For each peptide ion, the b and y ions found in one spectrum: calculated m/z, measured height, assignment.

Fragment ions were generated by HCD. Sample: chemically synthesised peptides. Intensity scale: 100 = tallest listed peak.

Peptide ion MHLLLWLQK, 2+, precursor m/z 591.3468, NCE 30
147.113:23 (y_1);
269.107:100 (b_2);
275.171:10 (y_2);
382.191:39 (b_3);
388.255:14 (y_3);
495.275:15 (b_4);
525.827:42 (y_8²⁺);
574.335:24 (y_4);
608.359:14 (b_5);
687.419:20 (y_5);
794.438:20 (b_6);
800.503:35 (y_6);
907.522:9 (b_7);
913.587:78 (y_7);
1050.646:8 (y_8)

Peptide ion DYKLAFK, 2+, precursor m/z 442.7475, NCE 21
147.113:11 (y_1);
279.098:7 (b_2);
294.181:5 (y_2);
303.702:4 (y_5²⁺);
365.218:6 (y_3);
385.234:100 (y_6²⁺);
407.193:2 (b_3);
478.302:19 (y_4);
520.277:3 (b_4);
591.314:5 (b_5);
606.397:30 (y_5);
738.382:7 (b_6);
769.461:2 (y_6)

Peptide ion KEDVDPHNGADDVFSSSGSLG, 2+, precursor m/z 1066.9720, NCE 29
189.123:6 (y_2);
258.145:7 (b_2);
276.155:3 (y_3);
333.177:3 (y_4);
373.172:11 (b_3);
420.209:6 (y_5);
472.240:6 (b_4);
507.241:4 (y_6);
587.267:100 (b_5);
594.273:5 (y_7);
647.271:14 (b_12²⁺);
696.805:13 (b_13²⁺);
741.341:7 (y_8);
770.339:14 (b_14²⁺);
813.855:12 (b_15²⁺);
821.379:14 (b_7);
857.371:7 (b_16²⁺);
900.887:7 (b_17²⁺);
929.398:10 (b_18²⁺);
935.422:7 (b_8);
972.914:24 (b_19²⁺);
992.443:6 (b_9);
1029.456:16 (b_20²⁺);
1063.480:5 (b_10);
1178.507:4 (b_11);
1293.534:6 (b_12);
1392.603:9 (b_13);
1546.677:6 (y_16)

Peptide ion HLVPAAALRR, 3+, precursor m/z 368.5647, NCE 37
175.119:51 (y_1);
251.150:37 (b_2);
258.174:1 (y_4²⁺);
293.693:5 (y_5²⁺);
329.211:7 (y_6²⁺);
331.220:2 (y_2);
350.219:20 (b_3);
377.738:100 (y_7²⁺);
427.272:20 (y_8²⁺);
444.304:3 (y_3);
483.814:2 (y_9²⁺);
515.341:6 (y_4);
518.309:3 (b_5);
586.378:10 (y_5);
657.415:13 (y_6);
754.468:12 (y_7)

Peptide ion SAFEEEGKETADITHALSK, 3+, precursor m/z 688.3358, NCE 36
147.113:47 (y_1);
159.076:85 (b_2);
234.145:78 (y_2);
278.166:7 (y_5²⁺);
306.145:43 (b_3);
328.690:9 (y_6²⁺);
347.229:56 (y_3);
385.232:5 (y_7²⁺);
418.266:82 (y_4);
435.187:8 (b_4);
528.788:4 (y_10²⁺);
555.325:84 (y_5);
656.373:100 (y_6);
685.867:30 (y_13²⁺);
750.389:25 (y_14²⁺);
769.457:48 (y_7);
814.910:28 (y_15²⁺);
879.431:30 (y_16²⁺);
884.484:54 (y_8);
952.965:20 (y_17²⁺);
955.521:55 (y_9);
1007.432:16 (b_9);
1056.568:71 (y_10);
1185.611:61 (y_11);
1294.543:13 (b_12);
1370.727:8 (y_13)

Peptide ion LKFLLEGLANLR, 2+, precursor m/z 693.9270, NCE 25
175.119:6 (y_1);
242.186:53 (b_2);
288.203:4 (y_2);
389.255:26 (b_3);
402.246:10 (y_3);
473.283:22 (y_4);
502.339:23 (b_4);
573.338:5 (y_10²⁺);
586.367:9 (y_5);
615.423:26 (b_5);
637.385:26 (y_11²⁺);
643.389:66 (y_6);
744.465:25 (b_6);
772.431:76 (y_7);
801.487:5 (b_7);
885.515:66 (y_8);
914.571:10 (b_8);
985.608:5 (b_9);
998.599:41 (y_9);
1099.651:2 (b_10);
1145.668:100 (y_10);
1212.735:3 (b_11)